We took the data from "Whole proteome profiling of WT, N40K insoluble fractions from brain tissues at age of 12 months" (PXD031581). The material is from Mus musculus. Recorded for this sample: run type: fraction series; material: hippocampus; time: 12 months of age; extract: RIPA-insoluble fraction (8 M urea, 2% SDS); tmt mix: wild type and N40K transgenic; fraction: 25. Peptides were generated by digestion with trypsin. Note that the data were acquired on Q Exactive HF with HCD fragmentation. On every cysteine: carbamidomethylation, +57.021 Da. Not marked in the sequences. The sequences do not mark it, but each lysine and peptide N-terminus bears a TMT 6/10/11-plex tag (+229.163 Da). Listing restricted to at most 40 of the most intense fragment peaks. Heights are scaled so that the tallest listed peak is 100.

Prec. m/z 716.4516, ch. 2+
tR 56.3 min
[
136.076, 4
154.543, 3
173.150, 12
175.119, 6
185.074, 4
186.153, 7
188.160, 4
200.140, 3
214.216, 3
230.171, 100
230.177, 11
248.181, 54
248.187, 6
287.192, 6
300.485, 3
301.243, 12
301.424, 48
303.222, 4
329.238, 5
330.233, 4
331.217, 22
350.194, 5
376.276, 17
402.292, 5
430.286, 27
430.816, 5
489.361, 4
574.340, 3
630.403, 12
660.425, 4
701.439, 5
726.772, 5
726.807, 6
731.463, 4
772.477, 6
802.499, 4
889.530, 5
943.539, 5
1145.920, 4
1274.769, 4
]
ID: TVISAAGNLK (confidence 99%)
Elemental formula: C58[13C]8H116N14[15N]2O18
Calculated mass: 1430.8863 Da
Matched intensity: 49%
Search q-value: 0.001
Protein match: Dynein axonemal heavy chain 1 (Dnah1, E9Q8T7)
Stretches of unproven order: G7-N8
Fragment assignments: [(230.171, "intact tag"), (303.222, "a_1"), (331.217, "b_1"), (376.276, "y_1"), (402.292, "a_2"), (430.286, "b_2"), (489.361, "y_2"), (630.403, "b_4"), (660.425, "y_4"), (701.439, "b_5"), (731.463, "y_5"), (772.477, "b_6"), (802.499, "y_6"), (889.530, "y_7"), (943.539, "b_8")]